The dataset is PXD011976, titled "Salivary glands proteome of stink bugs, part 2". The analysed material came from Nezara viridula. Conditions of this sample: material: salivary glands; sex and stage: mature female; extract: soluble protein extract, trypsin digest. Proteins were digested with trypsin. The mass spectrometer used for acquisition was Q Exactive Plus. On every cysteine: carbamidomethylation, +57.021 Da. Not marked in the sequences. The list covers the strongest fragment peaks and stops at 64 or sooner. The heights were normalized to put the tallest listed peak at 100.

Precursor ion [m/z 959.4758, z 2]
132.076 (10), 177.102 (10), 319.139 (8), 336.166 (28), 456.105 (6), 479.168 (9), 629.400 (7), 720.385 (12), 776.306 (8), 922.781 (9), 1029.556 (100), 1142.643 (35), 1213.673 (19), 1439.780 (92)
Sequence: GFNCPEAIGEDVVELLR [probable]
PTMs: only the fixed ones | Formula: C83H132N22O28S | Monoisotopic mass: 1916.9302 Da | Intensity explained: 85% | Bonds covered: 6 of 16 | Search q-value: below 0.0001 | Protein: Phosphotransferase (NEZAVI_LOCUS926, A0A9P0DWY4) | Residues whose order the peaks leave open: G1-N3, P5-E6, G9-V12, V13-R17
Ions assigned:
y9+	1029.556
y13+	1439.780
y10+	1142.643
y11+	1213.673
y13++	720.385
a2+	177.102
b4+	479.168
b3+	319.139
b7+	776.306
y5+	629.400